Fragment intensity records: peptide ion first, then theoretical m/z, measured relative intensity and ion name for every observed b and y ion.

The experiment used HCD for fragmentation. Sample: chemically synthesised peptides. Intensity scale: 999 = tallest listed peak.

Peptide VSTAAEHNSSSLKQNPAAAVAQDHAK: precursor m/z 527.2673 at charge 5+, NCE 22
147.1128(46)[y1] 187.1077(999)[b2] 218.1499(31)[y2] 288.1554(20)[b3] 299.6508(40)[y5 2+] 335.1694(232)[y6 2+] 355.2088(27)[y3] 359.1925(21)[b4] 360.1928(31)[y11 3+] 384.7036(218)[y7 2+]
420.2221(210)[y8 2+] 440.8933(34)[y13 3+] 455.7407(175)[y9 2+] 470.2358(141)[y4] 518.9218(115)[b15 3+] 539.7856(124)[y11 2+] 550.2971(39)[y16 3+] 551.2726(34)[b16 3+] 574.9517(135)[b17 3+] 579.3077(55)[y17 3+]
596.8071(35)[y12 2+] 598.2944(358)[y5] 598.6307(141)[b18 3+] 608.3184(238)[y18 3+] 622.3098(81)[b19 3+] 646.3327(62)[y19 3+] 660.8364(55)[y13 2+] 669.3315(848)[y6] 692.0190(60)[y20 3+] 735.0332(46)[y21 3+]
758.7122(144)[y22 3+] 768.3999(203)[y7] 777.8790(84)[b15 2+] 782.3913(88)[y23 3+] 839.4370(159)[y8] 897.4424(32)[b18 2+] 910.4741(192)[y9] 932.9610(88)[b19 2+]

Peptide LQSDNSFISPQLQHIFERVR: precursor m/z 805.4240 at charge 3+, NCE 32
175.1190(79)[y1] 242.1499(310)[b2] 274.1874(7)[y2] 329.1819(38)[b3] 430.2885(29)[y3] 444.2089(13)[b4] 711.9019(210)[y11 2+] 755.4178(400)[y12 2+] 811.9599(361)[y13 2+] 885.4941(333)[y14 2+]
929.0101(264)[y15 2+] 956.5425(11)[y7] 986.0316(350)[y16 2+] 1043.5450(147)[y17 2+] 1087.0610(999)[y18 2+] 1151.0903(31)[y19 2+] 1422.7964(12)[y11]

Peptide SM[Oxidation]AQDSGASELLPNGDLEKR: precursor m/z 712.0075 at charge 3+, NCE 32
175.1190(137)[y1] 235.0747(202)[b2] 303.2139(75)[y2] 306.1118(61)[b3] 464.7460(397)[y8 2+] 521.2880(80)[y9 2+] 545.3406(71)[y4] 717.3890(67)[y6] 793.4127(92)[y15 2+] 831.4319(104)[y7]
850.9261(51)[y16 2+] 928.4847(999)[y8] 950.4739(136)[y18 2+] 980.3625(60)[b10] 1041.5687(133)[y9]

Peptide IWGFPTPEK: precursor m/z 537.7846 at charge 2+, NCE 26
147.1128(10)[y1] 276.1554(1)[y2] 286.1579(2)[y5 2+] 300.1707(298)[b2] 357.1921(90)[b3] 359.6921(2)[y6 2+] 373.2082(129)[y3] 474.2558(11)[y4] 481.2425(77)[y8 2+] 504.2605(24)[b4]
571.3086(272)[y5] 601.3133(2)[b5] 702.3610(7)[b6] 718.3770(57)[y6] 775.3985(999)[y7] 928.4564(2)[b8] 961.4778(221)[y8]

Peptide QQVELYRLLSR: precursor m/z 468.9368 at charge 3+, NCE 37
175.1190(276)[y1] 257.1244(25)[b2] 262.1510(120)[y2] 322.7137(71)[y5 2+] 356.1928(6)[b3] 375.2350(151)[y3] 404.2454(311)[y6 2+] 460.7874(762)[y7 2+] 488.3191(296)[y4] 525.3087(896)[y8 2+]
572.3297(6)[b9 2+] 574.8430(999)[y9 2+] 598.3195(18)[b5] 615.8457(32)[b10 2+] 638.8723(102)[y10 2+] 807.4835(6)[y6]